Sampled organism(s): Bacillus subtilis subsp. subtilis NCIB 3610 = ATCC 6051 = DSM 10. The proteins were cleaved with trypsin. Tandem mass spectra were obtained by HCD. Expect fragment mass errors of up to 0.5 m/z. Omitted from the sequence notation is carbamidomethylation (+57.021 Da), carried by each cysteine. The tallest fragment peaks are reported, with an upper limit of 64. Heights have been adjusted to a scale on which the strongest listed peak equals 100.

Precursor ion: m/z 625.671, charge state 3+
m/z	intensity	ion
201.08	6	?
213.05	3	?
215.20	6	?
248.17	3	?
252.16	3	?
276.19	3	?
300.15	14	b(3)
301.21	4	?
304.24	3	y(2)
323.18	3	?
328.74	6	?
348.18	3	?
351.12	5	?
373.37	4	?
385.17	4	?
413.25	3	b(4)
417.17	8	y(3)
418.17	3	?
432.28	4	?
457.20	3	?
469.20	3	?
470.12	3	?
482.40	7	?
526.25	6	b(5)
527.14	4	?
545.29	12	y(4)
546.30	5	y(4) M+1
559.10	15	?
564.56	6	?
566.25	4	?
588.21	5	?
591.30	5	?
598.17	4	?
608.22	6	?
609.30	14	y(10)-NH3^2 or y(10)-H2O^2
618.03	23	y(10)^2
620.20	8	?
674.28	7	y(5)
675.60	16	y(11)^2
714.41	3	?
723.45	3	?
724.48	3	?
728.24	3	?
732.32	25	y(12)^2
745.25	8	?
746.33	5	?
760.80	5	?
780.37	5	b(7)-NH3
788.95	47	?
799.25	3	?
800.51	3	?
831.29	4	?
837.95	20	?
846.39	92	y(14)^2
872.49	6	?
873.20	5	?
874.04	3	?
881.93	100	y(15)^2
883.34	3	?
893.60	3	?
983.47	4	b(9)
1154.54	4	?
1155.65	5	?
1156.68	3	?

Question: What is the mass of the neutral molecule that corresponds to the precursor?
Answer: The calculation (m/z − 1.00728) × 3 returns 1873.991 Da.

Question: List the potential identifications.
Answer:
* IADLLDRDAFAEKLER (confidence 99%)